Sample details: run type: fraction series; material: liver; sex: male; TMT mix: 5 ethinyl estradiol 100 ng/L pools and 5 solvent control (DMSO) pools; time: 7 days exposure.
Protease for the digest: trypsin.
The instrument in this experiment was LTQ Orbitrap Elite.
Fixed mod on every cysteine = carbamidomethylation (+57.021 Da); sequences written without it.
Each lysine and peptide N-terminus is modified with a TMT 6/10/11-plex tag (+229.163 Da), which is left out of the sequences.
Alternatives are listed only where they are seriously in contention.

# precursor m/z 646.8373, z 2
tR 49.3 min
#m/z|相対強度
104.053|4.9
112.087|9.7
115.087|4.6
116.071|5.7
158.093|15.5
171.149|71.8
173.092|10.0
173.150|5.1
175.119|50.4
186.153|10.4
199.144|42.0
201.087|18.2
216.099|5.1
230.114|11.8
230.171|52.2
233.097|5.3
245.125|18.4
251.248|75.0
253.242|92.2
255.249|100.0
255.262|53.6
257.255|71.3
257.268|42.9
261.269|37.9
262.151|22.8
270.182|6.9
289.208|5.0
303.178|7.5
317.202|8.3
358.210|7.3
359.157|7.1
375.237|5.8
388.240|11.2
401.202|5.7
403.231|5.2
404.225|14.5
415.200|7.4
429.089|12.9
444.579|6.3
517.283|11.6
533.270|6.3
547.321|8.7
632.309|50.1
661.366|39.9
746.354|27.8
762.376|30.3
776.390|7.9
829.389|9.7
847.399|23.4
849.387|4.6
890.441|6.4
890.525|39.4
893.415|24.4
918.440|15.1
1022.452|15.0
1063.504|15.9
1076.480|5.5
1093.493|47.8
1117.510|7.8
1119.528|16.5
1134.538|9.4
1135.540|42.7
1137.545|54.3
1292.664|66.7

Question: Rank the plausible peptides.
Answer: SAEDNTALSR
Reliability: high

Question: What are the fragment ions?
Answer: p (1292.664) | cleaved tag (230.171) | y1 (175.119) | b4 (632.309) | y6 (661.366) | b5 (746.354) | b6 (847.399) | y2 (262.151) | y2-NH3 (245.125) | y1-NH3 (158.093) | b7 (918.440) | b3 (517.283) | b2 (388.240) | b6-H2O (829.389) | immonium R-NH3 (112.087) | y5 (547.321) | b1 (317.202) | y7 (776.390) | y3-NH3 (358.210) | a7 (890.441) | y3 (375.237) | a1 (289.208)

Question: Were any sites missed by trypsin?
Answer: No site was missed.

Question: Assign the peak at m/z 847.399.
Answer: m/z 847.399 represents b6, namely the first 6 residues (SAEDNT), charge 1+.

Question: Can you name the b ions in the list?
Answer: b1, b2, b3, b4, b5, b6 and b7.

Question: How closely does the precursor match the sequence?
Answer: The calculated m/z comes out at 646.8358, for an error of +2.3 ppm.